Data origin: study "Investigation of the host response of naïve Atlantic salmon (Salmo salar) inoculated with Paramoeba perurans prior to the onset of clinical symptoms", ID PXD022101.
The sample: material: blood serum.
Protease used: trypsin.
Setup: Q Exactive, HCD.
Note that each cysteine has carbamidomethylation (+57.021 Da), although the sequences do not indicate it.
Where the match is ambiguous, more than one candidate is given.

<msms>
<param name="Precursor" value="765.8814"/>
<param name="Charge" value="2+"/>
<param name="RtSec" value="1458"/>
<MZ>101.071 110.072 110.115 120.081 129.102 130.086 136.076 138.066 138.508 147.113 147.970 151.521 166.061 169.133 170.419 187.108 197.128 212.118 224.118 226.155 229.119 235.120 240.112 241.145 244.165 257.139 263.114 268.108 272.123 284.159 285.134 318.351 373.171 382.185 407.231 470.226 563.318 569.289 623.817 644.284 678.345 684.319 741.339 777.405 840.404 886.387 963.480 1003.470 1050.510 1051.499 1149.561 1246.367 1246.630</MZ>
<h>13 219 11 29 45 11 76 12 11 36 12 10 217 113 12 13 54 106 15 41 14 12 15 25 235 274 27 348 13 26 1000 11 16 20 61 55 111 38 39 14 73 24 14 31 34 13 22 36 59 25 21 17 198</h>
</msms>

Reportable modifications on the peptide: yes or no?
Reportable modification: yes; deamidation on N9.

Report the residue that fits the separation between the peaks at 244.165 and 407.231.
The spacing of 163.066 matches tyrosine (Y), whose residue mass is 163.063.

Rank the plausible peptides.
FHPVSGEVN(deam)GVYPK
Est. probability: 0.99

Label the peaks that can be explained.
147.11 is y1, 244.17 is y2, 407.23 is y3, 563.32 is y5, 678.35 is y6, 963.48 is y9, 1050.51 is y10, 1246.63 is y12, 623.82 is y12^2, 285.13 is b2, 382.19 is b3, 129.10 is y1-18, 130.09 is y1-17, 226.16 is y2-18, 684.32 is b13-17^2, 257.14 is a2, 169.13 is int. PV-28, 187.11 is int. VS, 197.13 is int. PV, 229.12 is int. EV, 235.12 is int. HP, 272.12 is int. VN(deam)G, 284.16 is int. PVS, 373.17 is int. VSGE, 470.23 is int. PVSGE, 569.29 is int. PVSGEV, 110.07 is H immonium, 120.08 is F immonium, 136.08 is Y immonium

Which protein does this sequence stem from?
Hemopexin (hpxb, A0A1S3MVQ2), residues 218 to 231.

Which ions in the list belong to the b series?
b2 and b3.